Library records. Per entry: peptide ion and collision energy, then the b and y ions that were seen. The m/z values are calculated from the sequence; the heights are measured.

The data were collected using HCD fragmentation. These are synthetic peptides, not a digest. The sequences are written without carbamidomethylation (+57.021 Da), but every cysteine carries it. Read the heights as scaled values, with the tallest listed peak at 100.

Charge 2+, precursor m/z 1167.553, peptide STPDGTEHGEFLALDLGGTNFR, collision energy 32
1073.514 100.0 = y20++
764.405 44.8 = y7
967.474 29.6 = y18++
1509.770 29.0 = y14
1063.553 22.4 = y10
879.432 19.2 = y8
823.918 19.0 = y15++
1323.706 15.4 = y12
992.516 13.0 = y9
651.321 12.8 = y6
1176.637 12.5 = y11
175.119 6.3 = y1
1271.554 6.2 = b12
1646.828 5.1 = y15
1011.401 4.8 = b10
1342.591 4.6 = b13
436.230 3.1 = y3

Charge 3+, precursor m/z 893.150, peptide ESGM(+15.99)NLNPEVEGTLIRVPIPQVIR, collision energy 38
958.570 100.0 = y17++
1015.591 36.0 = y18++
731.467 25.2 = y13++
175.119 20.5 = y1
822.520 18.7 = y7
845.522 17.3 = y15++
795.988 10.1 = y14++
1072.134 9.9 = y19++
612.383 9.2 = y5
1129.155 8.2 = y20++
921.588 7.0 = y8
910.044 5.9 = y16++
421.139 4.2 = b4
274.103 4.1 = b3
288.203 2.4 = y2
648.266 1.9 = b6
652.432 1.8 = y11++
702.956 1.6 = y12++
595.890 1.4 = y10++
535.182 1.4 = b5
387.271 1.3 = y3
539.348 1.2 = y9++
725.467 0.7 = y6
217.082 0.6 = b2

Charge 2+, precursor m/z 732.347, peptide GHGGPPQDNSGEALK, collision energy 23
195.088 100.0 = b2
1269.607 73.5 = y13
1155.564 38.2 = y11
309.131 37.9 = b4
635.307 34.4 = y13++
252.109 21.3 = b3
718.373 20.1 = y7
746.322 17.3 = b8
1212.585 15.9 = y12
331.234 13.8 = y3
659.295 7.9 = b14++
1317.582 7.1 = b14
578.286 6.8 = y11++
147.113 6.5 = y1
406.183 4.6 = b5
260.197 4.1 = y2

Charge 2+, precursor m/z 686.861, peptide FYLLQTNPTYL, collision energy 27
295.165 100.0 = y2
493.266 73.0 = y4
311.139 68.6 = b2
424.223 57.5 = b3
880.456 41.4 = b7
665.366 35.5 = b5
766.413 27.9 = b6
132.102 27.0 = y1
537.307 21.9 = b4
1078.557 21.3 = b9

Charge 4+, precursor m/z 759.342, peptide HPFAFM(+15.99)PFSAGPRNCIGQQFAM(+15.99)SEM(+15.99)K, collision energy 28
747.328 100.0 = b6
875.364 63.3 = y7
374.168 62.4 = b6++
600.293 57.4 = b5
728.295 53.7 = y6
1022.456 43.1 = y18++
235.119 40.0 = b2
867.387 32.5 = b15++
1016.469 30.1 = b18++
952.440 26.1 = b17++
923.929 26.0 = b16++
1003.422 24.2 = y8
943.421 22.8 = y16++
657.258 22.1 = y5
991.449 21.8 = b8
510.223 20.6 = y4
1144.516 20.2 = y20++
1080.499 19.5 = b19++
453.224 16.1 = b4
539.744 14.6 = b9++
763.347 13.0 = y20+++
294.148 12.8 = y2
496.228 12.0 = b8++
147.113 11.8 = y1
720.668 10.8 = b19+++
438.186 9.6 = y7++
422.694 8.5 = b7++
1188.502 7.5 = y10
423.191 6.9 = y3
578.594 6.6 = b15+++
575.263 5.7 = b10++
300.650 5.3 = b5++
603.774 4.1 = b11++
502.215 4.0 = y8++

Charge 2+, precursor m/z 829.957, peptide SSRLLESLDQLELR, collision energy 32
1001.526 100.0 = b9
658.388 87.6 = y5
288.203 62.2 = y2
1371.711 41.5 = b12
973.531 41.5 = y8
175.119 34.0 = y1
686.383 29.7 = b6
1102.574 21.2 = y9
1215.658 19.8 = y10
1328.742 16.9 = y11
773.415 15.1 = y6
886.499 15.0 = y7
331.172 14.0 = b3
1129.585 9.8 = b10
1484.796 9.5 = b13
1242.669 6.5 = b11
557.341 5.9 = b5
742.925 3.9 = y12++
530.330 3.7 = y4
417.246 2.9 = y3
444.257 2.8 = b4
621.838 2.7 = b11++
175.071 2.0 = b2

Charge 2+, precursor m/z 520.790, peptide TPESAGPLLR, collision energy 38
713.430 100.0 = y7
842.473 69.1 = y8
199.108 60.3 = b2
555.361 47.3 = y5
175.119 33.4 = y1
626.398 32.7 = y6
470.267 26.6 = y9++
498.340 14.5 = y4
328.150 12.7 = b3
939.526 9.9 = y9
357.219 7.6 = y7++
288.203 6.8 = y2
415.182 6.6 = b4
401.287 3.5 = y3

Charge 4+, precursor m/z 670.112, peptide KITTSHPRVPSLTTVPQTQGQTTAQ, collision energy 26
809.967 100.0 = b15++
147.076 59.5 = y1
760.433 37.1 = b14++
218.114 24.9 = y2
922.523 12.8 = b17++
1059.506 10.3 = y10
1037.076 7.3 = b19++
753.413 6.3 = b21+++
787.096 6.1 = b22+++
709.909 5.6 = b13++
507.291 5.2 = b14+++
605.289 5.0 = y6
659.385 4.9 = b12++
420.209 4.9 = y4
319.161 4.7 = y3
973.047 4.5 = b18++
668.373 3.9 = b6
602.844 2.9 = b11++
540.314 2.7 = b15+++
710.727 2.7 = b20+++
473.609 2.5 = b13+++

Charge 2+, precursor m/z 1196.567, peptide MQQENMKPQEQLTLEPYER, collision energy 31
1502.749 100.0 = y12
564.278 58.9 = y4
762.291 20.8 = b6
693.320 15.7 = y5
907.452 14.4 = y7
260.106 13.8 = b2
388.165 11.8 = b3
631.250 11.8 = b5
175.119 11.3 = y1
1630.844 10.6 = y13
517.208 10.1 = b4
1148.595 8.6 = y9
806.404 7.6 = y6
1020.536 7.4 = y8
815.925 6.7 = y13++
890.386 5.0 = b7
1277.637 4.7 = y10
1828.857 4.6 = b15
938.467 4.6 = y15++
1067.018 4.3 = y17++
1761.884 3.7 = y14
1405.696 3.1 = y11
1244.540 2.4 = b10
304.162 2.2 = y2
751.878 2.1 = y12++
1699.814 2.1 = b14
881.446 2.0 = y14++
1131.047 1.8 = y18++
467.225 1.8 = y3
1115.497 1.7 = b9
1002.988 1.7 = y16++
987.439 1.7 = b8
1372.598 0.9 = b11
1586.730 0.7 = b13